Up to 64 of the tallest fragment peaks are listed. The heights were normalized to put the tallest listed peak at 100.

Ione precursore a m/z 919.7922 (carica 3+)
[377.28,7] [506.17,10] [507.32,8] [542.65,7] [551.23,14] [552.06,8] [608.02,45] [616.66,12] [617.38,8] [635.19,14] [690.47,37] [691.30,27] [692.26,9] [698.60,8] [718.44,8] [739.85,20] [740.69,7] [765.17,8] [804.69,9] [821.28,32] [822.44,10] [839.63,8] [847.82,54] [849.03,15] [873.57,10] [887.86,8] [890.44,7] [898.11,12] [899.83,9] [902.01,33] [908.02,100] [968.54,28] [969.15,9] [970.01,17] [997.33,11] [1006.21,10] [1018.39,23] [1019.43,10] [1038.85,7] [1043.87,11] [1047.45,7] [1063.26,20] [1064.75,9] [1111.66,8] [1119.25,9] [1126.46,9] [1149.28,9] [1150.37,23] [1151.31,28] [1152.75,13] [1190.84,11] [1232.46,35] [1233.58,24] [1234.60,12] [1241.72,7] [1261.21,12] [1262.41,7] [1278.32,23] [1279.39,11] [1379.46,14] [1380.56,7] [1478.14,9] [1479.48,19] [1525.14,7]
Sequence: [TMT6plex]-FQNVNSVTIFVQ[Deamidated]SNQGEEETTR, 0.20; or [TMT6plex]-FQNVNSVTLFVQ[Deamidated]SNQGEEETTR, 0.20; or [TMT6plex]-FQNVNSVTIFVQSNQ[Deamidated]GEEETTR, 0.20; or [TMT6plex]-FQNVNSVTIFVQSN[Deamidated]QGEEETTR, 0.15
Observed mass: 2756.355 Da
Peak annotations (first sequence):
[377.28,7] [unknown] [506.17,10] [y4] [507.32,8] [unknown] [542.65,7] [unknown] [551.23,14] [unknown] [552.06,8] [unknown] [608.02,45] [unknown] [616.66,12] [unknown] [617.38,8] [unknown] [635.19,14] [y5] [690.47,37] [b10²⁺] [691.30,27] [unknown] [692.26,9] [unknown] [698.60,8] [unknown] [718.44,8] [b4] [739.85,20] [b11²⁺] [740.69,7] [unknown] [765.17,8] [unknown] [804.69,9] [b12²⁺] [821.28,32] [y7] [822.44,10] [y7 M+1] [839.63,8] [unknown] [847.82,54] [b13²⁺] [849.03,15] [unknown] [873.57,10] [unknown] [887.86,8] [unknown] [890.44,7] [unknown] [898.11,12] [unknown] [899.83,9] [unknown] [902.01,33] [unknown] [908.02,100] [unknown] [968.54,28] [unknown] [969.15,9] [b15²⁺] [970.01,17] [unknown] [997.33,11] [b16²⁺] [1006.21,10] [unknown] [1018.39,23] [b7] [1019.43,10] [b7 M+1] [1038.85,7] [unknown] [1043.87,11] [unknown] [1047.45,7] [unknown] [1063.26,20] [y9] [1064.75,9] [unknown] [1111.66,8] [unknown] [1119.25,9] [unknown] [1126.46,9] [b18²⁺] [1149.28,9] [unknown] [1150.37,23] [y10] [1151.31,28] [unknown] [1152.75,13] [unknown] [1190.84,11] [y21²⁺ or b19²⁺] [1232.46,35] [b9] [1233.58,24] [b9 M+1] [1234.60,12] [unknown] [1241.72,7] [b20²⁺] [1261.21,12] [unknown] [1262.41,7] [unknown] [1278.32,23] [unknown] [1279.39,11] [unknown] [1379.46,14] [b10] [1380.56,7] [b10 M+1] [1478.14,9] [unknown] [1479.48,19] [unknown] [1525.14,7] [unknown]

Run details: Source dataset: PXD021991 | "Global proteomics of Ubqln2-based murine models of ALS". Organisms in this study: Homo sapiens and Mus musculus. Conditions of this sample: material: hippocampus; tmt channels: Ubqln2 knockout and wild type littermates mixed; method: TMT10-plex SPS-MS3, Orbitrap Fusion; fraction: 11. Cleavage enzyme: trypsin. Frag. method: CID. Fragments were measured at unit resolution, so match them within 0.5 m/z.